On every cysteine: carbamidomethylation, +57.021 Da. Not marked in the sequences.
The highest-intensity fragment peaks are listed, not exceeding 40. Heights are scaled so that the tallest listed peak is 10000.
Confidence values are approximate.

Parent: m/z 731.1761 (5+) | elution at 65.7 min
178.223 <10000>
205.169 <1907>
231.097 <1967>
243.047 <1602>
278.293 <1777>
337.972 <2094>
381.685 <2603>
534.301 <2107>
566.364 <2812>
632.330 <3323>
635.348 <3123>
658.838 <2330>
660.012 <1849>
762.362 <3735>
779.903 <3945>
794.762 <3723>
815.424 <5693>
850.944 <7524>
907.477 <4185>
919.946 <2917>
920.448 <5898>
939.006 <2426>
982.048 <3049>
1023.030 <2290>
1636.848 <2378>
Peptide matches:
- KVAEHGLSFGAPTPSETELAAEIIDRVAPVEMMR (confidence 0.60)
Neutral mass: 3650.844 Da
Matched peaks:
178.223 <10000> <?>
205.169 <1907> <?>
231.097 <1967> <?>
243.047 <1602> <?>
278.293 <1777> <?>
337.972 <2094> <?>
381.685 <2603> <y6^2>
534.301 <2107> <?>
566.364 <2812> <?>
632.330 <3323> <?>
635.348 <3123> <?>
658.838 <2330> <y11^2>
660.012 <1849> <?>
762.362 <3735> <y6>
779.903 <3945> <y13^2>
794.762 <3723> <?>
815.424 <5693> <y14^2>
850.944 <7524> <y15^2>
907.477 <4185> <y16^2>
919.946 <2917> <b18^2>
920.448 <5898> <b18^2 13C>
939.006 <2426> <?>
982.048 <3049> <?>
1023.030 <2290> <?>
1636.848 <2378> <?>

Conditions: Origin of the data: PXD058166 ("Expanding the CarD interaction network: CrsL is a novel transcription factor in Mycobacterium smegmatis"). The sample was taken from Mycolicibacterium smegmatis. Experimental condition: material: cells; genotype: ApeB-FLAG; treatment: anhydrotetracycline induction; dose: 10 ng/mL anhydrotetracycline; time: stationary phase (24 h); medium: Middlebrook 7H9 with 0.2% glycerol and 0.05% Tween 80; extract: anti-FLAG immunoprecipitation eluate. The sample was digested using trypsin. Acquisition details: instrument Orbitrap Fusion Lumos, fragmentation HCD.